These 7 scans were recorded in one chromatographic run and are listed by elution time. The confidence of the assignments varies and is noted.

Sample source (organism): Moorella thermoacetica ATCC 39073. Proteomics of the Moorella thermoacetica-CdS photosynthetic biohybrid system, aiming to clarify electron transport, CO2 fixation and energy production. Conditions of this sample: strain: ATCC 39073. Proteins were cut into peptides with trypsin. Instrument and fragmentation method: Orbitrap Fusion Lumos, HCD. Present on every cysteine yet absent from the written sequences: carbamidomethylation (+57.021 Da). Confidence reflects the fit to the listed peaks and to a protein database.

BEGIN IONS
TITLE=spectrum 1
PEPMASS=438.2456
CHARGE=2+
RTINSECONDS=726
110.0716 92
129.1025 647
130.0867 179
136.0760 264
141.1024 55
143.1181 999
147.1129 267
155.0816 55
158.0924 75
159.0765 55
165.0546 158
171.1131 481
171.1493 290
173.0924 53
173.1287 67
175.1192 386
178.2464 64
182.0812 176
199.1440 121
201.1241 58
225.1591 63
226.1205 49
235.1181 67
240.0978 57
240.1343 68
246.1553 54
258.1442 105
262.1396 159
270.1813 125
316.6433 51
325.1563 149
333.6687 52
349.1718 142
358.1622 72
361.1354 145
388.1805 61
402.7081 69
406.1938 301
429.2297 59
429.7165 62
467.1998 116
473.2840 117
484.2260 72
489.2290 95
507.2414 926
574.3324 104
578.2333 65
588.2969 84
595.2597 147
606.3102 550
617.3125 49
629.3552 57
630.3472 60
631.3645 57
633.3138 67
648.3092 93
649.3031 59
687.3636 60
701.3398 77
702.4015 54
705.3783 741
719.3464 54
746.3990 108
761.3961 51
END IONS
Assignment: AVVVTGSDK
Probability: 99%
Modified residues: none; Formula: C37H66N10O14; Order not fixed by the main ion series: A1-V2
Peak assignments: y1 at 147.1129 | y2 at 262.1396 | y3 at 349.1718 | y4 at 406.1938 | y5 at 507.2414 | y6 at 606.3102 | y7 at 705.3783 | b2 at 171.1131 | b3 at 270.1813 | y1-18 at 129.1025 | y1-17 at 130.0867 | y4-18 at 388.1805 | y5-18 at 489.2290 | y6-18 at 588.2969 | y7-18 at 687.3636 | a2 at 143.1181 | internal TG at 159.0765 | internal VV-28 at 171.1493 | internal VT-28 at 173.1287 | internal VV at 199.1440 | internal VT at 201.1241 | internal VTG-18 at 240.1343 | internal VTG at 258.1442 | internal TGSD at 361.1354

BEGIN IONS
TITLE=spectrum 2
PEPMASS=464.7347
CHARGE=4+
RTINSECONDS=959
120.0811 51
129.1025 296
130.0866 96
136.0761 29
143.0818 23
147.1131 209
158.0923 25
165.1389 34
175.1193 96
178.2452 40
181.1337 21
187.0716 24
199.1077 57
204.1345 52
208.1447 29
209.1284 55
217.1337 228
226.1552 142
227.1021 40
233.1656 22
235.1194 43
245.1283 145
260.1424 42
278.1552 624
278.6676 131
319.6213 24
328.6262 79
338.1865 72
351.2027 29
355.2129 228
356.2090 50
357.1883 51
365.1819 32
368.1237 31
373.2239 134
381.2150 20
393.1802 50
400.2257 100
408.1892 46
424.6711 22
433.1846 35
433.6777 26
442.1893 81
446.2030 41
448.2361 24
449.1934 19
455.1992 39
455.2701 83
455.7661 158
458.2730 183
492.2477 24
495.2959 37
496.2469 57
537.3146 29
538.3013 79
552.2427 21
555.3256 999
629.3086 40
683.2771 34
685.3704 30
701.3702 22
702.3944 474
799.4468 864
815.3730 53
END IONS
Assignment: PENAGQLRPPYHPHDK
Probability: 60%
Other possibilities: anything else (prob. 40%)
Peak assignments: y1 at 147.1131 | y4 at 496.2469 | b2 at 227.1021 | y1-18 at 129.1025 | y1-17 at 130.0866 | y11-18(2+) at 685.3704 | a2 at 199.1077 | immonium Y at 136.0761

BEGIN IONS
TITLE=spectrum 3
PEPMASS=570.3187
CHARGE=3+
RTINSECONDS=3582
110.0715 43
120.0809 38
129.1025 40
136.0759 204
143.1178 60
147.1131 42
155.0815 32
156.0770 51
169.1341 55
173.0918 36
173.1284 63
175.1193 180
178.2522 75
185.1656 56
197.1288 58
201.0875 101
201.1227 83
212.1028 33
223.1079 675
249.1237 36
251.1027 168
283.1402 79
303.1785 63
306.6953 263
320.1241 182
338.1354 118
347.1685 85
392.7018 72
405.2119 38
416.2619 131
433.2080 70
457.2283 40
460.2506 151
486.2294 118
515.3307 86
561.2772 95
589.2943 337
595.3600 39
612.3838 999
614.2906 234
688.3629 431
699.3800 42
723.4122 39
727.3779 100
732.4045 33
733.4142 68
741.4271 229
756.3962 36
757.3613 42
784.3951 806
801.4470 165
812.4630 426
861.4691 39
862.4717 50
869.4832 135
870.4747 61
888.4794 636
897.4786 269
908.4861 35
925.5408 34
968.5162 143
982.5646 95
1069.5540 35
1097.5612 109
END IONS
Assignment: DRVDQLGIAEPVIQR
Probability: 99%
Modified residues: none; Formula: C73H125N23O24; Order not fixed by the main ion series: D1-D4
Peak assignments: y1 at 175.1193 | y2 at 303.1785 | y3 at 416.2619 | y4 at 515.3307 | y5 at 612.3838 | y5(2+) at 306.6953 | y6 at 741.4271 | y7 at 812.4630 | y8 at 925.5408 | y9 at 982.5646 | b4 at 486.2294 | b5 at 614.2906 | b6 at 727.3779 | b7 at 784.3951 | b7(2+) at 392.7018 | b8 at 897.4786 | b9 at 968.5162 | b10 at 1097.5612 | y5-17 at 595.3600 | y6-18 at 723.4122 | b11-17(2+) at 589.2943 | a6 at 699.3800 | a7 at 756.3962 | a8 at 869.4832 | internal PV-28 at 169.1341 | internal AE-28 at 173.0918 | internal PV at 197.1288 | internal AE at 201.0875

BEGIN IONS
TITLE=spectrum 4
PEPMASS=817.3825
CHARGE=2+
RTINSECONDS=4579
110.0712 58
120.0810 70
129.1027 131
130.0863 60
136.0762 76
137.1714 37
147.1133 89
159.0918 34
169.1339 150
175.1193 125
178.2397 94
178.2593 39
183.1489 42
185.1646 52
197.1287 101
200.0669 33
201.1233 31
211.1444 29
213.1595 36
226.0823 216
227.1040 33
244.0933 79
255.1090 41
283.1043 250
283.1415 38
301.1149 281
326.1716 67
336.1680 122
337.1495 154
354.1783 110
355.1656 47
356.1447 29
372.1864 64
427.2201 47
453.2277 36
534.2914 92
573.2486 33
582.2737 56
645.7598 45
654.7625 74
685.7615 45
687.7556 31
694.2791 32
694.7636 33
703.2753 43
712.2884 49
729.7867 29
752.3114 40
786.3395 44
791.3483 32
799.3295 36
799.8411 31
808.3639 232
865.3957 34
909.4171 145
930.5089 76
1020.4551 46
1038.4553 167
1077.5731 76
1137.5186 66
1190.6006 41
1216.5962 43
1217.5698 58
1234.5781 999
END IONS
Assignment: ENGVPVETPEEMFR
Probability: 99%
Modified residues: none; Formula: C70H108N18O25S; Order not fixed by the main ion series: E1-N2, P9-E10, M12-F13
Peak assignments: y1 at 175.1193 | y3 at 453.2277 | y4 at 582.2737 | y6 at 808.3639 | y7 at 909.4171 | y8 at 1038.4553 | y9 at 1137.5186 | y10 at 1234.5781 | b2 at 244.0933 | b3 at 301.1149 | y5-17 at 694.2791 | y6-17 at 791.3483 | y8-18 at 1020.4551 | b2-18 at 226.0823 | b3-18 at 283.1043 | internal VP-28 at 169.1339 | internal VP at 197.1287 | internal PE at 227.1040 | internal PVE at 326.1716 | internal PEE at 356.1447 | internal PVET at 427.2201 | immonium F at 120.0810

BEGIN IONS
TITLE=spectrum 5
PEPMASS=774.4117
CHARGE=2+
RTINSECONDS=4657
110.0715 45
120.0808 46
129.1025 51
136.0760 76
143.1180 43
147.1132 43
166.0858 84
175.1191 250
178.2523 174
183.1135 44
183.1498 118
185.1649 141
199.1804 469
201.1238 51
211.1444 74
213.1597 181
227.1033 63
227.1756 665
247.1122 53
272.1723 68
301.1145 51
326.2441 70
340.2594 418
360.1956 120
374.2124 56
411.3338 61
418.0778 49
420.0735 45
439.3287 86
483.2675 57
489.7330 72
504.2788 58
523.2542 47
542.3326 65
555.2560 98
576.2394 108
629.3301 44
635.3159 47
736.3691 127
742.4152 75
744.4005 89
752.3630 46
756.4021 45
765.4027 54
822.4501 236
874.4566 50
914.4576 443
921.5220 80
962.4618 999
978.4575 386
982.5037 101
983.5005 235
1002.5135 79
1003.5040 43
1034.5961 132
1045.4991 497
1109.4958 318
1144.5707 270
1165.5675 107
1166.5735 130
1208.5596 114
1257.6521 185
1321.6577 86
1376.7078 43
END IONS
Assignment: LILVM[+15.9949]PETMSIER
Probability: 85%
Other possibilities: LILVMPETM[+15.9949]SIER (prob. 10%)
Modified residues: oxidation on M5; Formula: C67H118N16O21S2; Order not fixed by the main ion series: P6-E7, S10-E12
Peak assignments (top candidate): y1 at 175.1191 | y4 at 504.2788 | y5 at 635.3159 | y6 at 736.3691 | y8 at 962.4618 | y9 at 1109.4958 | y9(2+) at 555.2560 | y10 at 1208.5596 | y11 at 1321.6577 | b2 at 227.1756 | b3 at 340.2594 | b4 at 439.3287 | y9-64 at 1045.4991 | y9-64(2+) at 523.2542 | y10-64 at 1144.5707 | y11-64 at 1257.6521 | a2 at 199.1804 | a4 at 411.3338 | precursor-64(2+) at 742.4152 | precursor-18(2+) at 765.4027 | internal SI-18 at 183.1135 | internal LV-28 at 185.1649 | internal SI at 201.1238 | internal LV at 213.1597 | internal PE at 227.1033 | internal VM[+15.9949] at 247.1122 | internal ILV at 326.2441 | internal LVM[+15.9949] at 360.1956

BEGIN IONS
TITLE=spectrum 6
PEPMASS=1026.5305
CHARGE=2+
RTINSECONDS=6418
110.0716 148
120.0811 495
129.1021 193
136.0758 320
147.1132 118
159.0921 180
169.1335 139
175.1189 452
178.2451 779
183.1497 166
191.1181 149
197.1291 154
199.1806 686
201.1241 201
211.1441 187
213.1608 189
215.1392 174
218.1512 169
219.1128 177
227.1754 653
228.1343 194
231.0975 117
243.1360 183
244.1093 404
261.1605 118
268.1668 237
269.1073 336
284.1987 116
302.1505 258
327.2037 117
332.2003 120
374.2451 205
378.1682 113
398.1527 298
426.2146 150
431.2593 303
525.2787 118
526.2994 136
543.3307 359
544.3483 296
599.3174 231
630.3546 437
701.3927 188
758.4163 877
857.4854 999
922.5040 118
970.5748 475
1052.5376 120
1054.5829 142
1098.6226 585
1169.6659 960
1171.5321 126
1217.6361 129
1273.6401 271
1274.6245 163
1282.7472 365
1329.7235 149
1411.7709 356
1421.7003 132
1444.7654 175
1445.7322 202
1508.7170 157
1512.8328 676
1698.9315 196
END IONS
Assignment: IIFATSFGYMDYVINVAK
Probability: 90%
Modified residues: none; Formula: C98H146N20O26S; Order not fixed by the main ion series: A4-Y9, M10-V13, N15-V16
Peak assignments: y1 at 147.1132 | y2 at 218.1512 | y4 at 431.2593 | y5 at 544.3483 | y9 at 1052.5376 | b2 at 227.1754 | b3 at 374.2451 | b13 at 1508.7170 | y1-18 at 129.1021 | y2-17 at 201.1241 | a2 at 199.1806 | internal VIN at 327.2037 | internal IFA at 332.2003 | internal DYV at 378.1682 | immonium F at 120.0811 | immonium Y at 136.0758

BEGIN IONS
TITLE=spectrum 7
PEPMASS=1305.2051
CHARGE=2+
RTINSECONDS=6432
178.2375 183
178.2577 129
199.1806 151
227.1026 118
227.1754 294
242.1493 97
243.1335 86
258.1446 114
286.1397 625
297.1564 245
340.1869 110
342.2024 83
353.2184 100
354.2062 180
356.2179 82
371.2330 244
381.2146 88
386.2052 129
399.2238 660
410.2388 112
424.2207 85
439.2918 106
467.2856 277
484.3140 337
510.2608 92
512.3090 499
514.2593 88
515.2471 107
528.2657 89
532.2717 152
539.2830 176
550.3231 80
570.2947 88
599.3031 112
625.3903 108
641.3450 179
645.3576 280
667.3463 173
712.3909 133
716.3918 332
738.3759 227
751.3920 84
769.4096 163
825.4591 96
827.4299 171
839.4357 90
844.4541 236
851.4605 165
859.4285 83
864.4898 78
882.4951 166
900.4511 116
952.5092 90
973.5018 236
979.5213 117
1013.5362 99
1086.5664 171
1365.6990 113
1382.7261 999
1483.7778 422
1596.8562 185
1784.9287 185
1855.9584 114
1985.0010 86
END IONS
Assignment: LGDLLIEAGMLTPAQLEQALQEQK
Probability: 90%
Modified residues: none; Formula: C114H193N29O38S; Order not fixed by the main ion series: L1-D3, P13-Q15, Q21-K24
Peak assignments: y4 at 532.2717 | y5 at 645.3576 | y6 at 716.3918 | y7 at 844.4541 | y8 at 973.5018 | y9 at 1086.5664 | y12 at 1382.7261 | y13 at 1483.7778 | y14 at 1596.8562 | y16 at 1784.9287 | y17 at 1855.9584 | y18 at 1985.0010 | b3 at 286.1397 | b4 at 399.2238 | b5 at 512.3090 | b6 at 625.3903 | b9 at 882.4951 | b10 at 1013.5362 | y3-18 at 386.2052 | y4-18 at 514.2593 | y4-17 at 515.2471 | y7-17 at 827.4299 | y12-17 at 1365.6990 | b4-18 at 381.2146 | b9-18 at 864.4898 | a3 at 258.1446 | a5 at 484.3140 | internal LL-28 at 199.1806 | internal LL at 227.1754 | internal QL at 242.1493 | internal IE at 243.1335 | internal PAQ at 297.1564 | internal DLL at 342.2024 | internal LIE at 356.2179 | internal PAQL at 410.2388 | internal PAQLE at 539.2830